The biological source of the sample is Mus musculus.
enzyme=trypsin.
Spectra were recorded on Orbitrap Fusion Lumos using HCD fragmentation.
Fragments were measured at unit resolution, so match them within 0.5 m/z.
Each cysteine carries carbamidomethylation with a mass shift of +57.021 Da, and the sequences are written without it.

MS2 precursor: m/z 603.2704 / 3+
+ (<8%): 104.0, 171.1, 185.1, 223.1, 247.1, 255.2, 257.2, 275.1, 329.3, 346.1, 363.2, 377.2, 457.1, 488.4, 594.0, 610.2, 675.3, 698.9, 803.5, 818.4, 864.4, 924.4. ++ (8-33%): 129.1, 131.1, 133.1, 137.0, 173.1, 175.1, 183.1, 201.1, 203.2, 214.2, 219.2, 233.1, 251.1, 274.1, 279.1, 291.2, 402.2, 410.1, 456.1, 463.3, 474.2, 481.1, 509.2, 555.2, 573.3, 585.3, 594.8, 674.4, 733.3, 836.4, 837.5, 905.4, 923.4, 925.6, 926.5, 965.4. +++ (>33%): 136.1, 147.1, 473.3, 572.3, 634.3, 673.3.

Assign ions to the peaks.
y1 (175.1), y2 (274.1), y3 (402.2), y4 (473.3), y5 (572.3), y6 (673.3), y7 (836.4), y8 (923.4), b2 (279.1), b3 (410.1), b4 (509.2), b5 (610.2), y2-NH3 (257.2), y7-H2O (818.4), a2 (251.1), a4 (481.1), imm M (104.0), imm Y (136.1), y4 iso1 (474.2), y5 iso1 (573.3), y6 iso1 (674.4), y7 iso1 (837.5), y8 iso1 (924.4)

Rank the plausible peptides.
YDMVTDCSYTVAQVR [confident]

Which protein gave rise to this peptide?
Olfactomedin-like protein 3 (Olfml3, Q8BK62), residues 129 to 143.

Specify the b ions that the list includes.
b2, b3, b4 and b5.